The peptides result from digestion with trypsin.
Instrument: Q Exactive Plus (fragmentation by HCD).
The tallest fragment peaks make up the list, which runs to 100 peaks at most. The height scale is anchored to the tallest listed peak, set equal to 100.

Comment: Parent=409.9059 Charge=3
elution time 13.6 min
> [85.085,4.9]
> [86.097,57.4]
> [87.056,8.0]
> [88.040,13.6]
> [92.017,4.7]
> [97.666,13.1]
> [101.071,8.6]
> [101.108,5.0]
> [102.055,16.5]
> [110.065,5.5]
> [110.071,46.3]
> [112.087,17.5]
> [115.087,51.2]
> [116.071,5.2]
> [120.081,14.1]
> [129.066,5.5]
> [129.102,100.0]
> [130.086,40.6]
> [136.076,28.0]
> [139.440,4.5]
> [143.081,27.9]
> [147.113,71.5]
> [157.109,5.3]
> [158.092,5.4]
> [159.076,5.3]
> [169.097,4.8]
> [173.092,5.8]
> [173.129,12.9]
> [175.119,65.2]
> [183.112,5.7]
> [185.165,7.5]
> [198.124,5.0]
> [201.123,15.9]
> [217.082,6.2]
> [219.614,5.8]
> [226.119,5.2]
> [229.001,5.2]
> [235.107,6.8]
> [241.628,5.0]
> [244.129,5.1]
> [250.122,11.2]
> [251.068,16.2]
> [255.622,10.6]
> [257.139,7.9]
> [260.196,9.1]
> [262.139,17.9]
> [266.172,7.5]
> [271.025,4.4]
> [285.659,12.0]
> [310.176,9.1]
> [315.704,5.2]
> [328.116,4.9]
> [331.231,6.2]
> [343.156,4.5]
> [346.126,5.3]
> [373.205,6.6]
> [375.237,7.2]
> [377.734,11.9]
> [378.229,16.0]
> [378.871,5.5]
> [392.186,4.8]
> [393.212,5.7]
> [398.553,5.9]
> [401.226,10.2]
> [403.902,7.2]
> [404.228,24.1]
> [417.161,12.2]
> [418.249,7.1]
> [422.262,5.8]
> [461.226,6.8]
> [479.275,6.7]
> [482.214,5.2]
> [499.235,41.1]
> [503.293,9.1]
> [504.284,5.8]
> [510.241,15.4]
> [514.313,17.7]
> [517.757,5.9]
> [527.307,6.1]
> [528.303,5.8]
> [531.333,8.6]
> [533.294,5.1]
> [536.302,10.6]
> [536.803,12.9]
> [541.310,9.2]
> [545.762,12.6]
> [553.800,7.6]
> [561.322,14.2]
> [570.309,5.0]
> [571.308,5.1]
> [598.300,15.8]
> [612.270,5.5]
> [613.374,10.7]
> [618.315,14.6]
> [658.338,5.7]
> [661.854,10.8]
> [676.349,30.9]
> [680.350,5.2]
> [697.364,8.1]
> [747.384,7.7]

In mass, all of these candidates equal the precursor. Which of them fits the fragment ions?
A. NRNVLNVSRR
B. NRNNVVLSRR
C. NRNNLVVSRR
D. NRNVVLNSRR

Answer: B, NRNNVVLSRR.

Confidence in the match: 0.99
Fragment ions:
Imm-L/I	86.097
a1	87.056
Imm-R-NH3	112.087
y1-H2O	157.109
y1-NH3	158.092
y1	175.119
b4++	250.122
y4++	266.172
y5++	315.704
y3-NH3	401.226
precursor-H2O+++	403.902
precursor-NH3+++	404.228
y3	418.249
y7++	422.262
y8++	479.275
b4-NH3	482.214
b4	499.235
y4-NH3	514.313
b9++	527.307
y4	531.333
a5	570.309
b5	598.300
y5-NH3	613.374
b6-NH3	680.350
b6	697.364